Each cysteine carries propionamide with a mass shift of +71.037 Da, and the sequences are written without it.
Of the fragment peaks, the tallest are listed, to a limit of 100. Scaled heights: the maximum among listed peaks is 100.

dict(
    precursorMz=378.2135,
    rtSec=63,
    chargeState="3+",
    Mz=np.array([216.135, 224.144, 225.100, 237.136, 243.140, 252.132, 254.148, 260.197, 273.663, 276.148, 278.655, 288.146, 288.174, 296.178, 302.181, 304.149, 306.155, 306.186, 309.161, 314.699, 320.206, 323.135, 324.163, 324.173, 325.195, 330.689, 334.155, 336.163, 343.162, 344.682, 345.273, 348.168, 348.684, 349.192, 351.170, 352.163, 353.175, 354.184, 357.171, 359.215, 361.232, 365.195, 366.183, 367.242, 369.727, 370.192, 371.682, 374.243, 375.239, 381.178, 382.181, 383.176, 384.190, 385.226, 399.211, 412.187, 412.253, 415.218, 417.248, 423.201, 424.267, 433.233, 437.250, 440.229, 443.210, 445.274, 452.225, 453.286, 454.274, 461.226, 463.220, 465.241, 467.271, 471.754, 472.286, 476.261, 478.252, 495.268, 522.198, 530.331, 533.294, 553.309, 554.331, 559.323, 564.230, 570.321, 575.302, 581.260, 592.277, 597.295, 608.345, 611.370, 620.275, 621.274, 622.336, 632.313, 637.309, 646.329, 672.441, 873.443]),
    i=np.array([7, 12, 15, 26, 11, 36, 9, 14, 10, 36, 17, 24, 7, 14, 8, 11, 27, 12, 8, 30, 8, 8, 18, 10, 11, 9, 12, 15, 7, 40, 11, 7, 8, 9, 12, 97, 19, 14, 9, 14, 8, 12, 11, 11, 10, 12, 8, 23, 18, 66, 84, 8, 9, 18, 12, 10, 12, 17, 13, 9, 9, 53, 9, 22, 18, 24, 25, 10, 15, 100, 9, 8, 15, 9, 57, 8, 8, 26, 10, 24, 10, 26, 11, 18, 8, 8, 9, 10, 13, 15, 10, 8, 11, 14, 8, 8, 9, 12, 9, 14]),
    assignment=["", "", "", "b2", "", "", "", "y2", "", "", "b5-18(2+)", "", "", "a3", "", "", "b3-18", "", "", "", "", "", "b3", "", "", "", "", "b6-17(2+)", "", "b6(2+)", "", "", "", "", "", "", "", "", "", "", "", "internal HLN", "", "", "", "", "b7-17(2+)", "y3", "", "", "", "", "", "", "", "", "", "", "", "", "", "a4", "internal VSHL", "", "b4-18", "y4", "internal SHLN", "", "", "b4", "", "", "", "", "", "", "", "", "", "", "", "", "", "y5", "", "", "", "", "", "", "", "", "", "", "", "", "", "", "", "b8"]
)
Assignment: HVSHLNANIK, 0.99
PTMs: none
Monoisotopic mass: 1131.6149 Da
Intensity explained: 27%
Cleavages seen: 7 of 9
Precursor neutral mass: 1131.619 Da
Termini: one end was not made by the enzyme

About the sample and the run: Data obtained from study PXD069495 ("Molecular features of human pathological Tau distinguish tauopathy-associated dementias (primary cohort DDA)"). The sample was prepared from Homo sapiens. Digest: trypsin. Run on timsTOF Pro.